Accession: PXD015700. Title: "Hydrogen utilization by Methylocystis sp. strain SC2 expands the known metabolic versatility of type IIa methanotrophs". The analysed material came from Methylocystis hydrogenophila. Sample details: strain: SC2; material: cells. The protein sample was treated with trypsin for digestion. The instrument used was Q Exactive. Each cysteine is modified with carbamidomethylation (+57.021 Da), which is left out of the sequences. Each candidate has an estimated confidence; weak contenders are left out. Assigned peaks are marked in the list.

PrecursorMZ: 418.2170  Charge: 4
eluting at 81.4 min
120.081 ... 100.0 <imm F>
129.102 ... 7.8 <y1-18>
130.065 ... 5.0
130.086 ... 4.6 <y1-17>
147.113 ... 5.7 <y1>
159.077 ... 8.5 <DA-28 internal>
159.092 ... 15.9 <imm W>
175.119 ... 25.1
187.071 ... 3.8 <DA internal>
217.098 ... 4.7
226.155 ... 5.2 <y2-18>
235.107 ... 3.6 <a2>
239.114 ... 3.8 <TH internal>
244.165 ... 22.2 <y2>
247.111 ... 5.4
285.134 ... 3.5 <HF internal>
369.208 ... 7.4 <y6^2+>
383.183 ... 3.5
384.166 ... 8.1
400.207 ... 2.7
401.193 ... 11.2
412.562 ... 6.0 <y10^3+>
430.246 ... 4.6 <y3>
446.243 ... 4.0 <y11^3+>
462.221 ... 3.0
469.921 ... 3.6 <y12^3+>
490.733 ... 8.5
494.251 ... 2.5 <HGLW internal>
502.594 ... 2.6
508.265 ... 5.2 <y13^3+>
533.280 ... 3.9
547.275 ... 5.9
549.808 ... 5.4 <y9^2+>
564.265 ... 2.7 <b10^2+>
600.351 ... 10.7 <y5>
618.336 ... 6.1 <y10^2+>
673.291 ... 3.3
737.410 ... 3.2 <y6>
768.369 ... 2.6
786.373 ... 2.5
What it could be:
1) FDATHFTLHGLWPK [very strong, 99%]
Modifications: none
Theoretical neutral mass: 1668.8413 Da
Share of listed intensity explained: 72%
Bonds covered: 11 of 13
Measured neutral mass: 1668.839 Da
Stretches of unproven order: F6-L8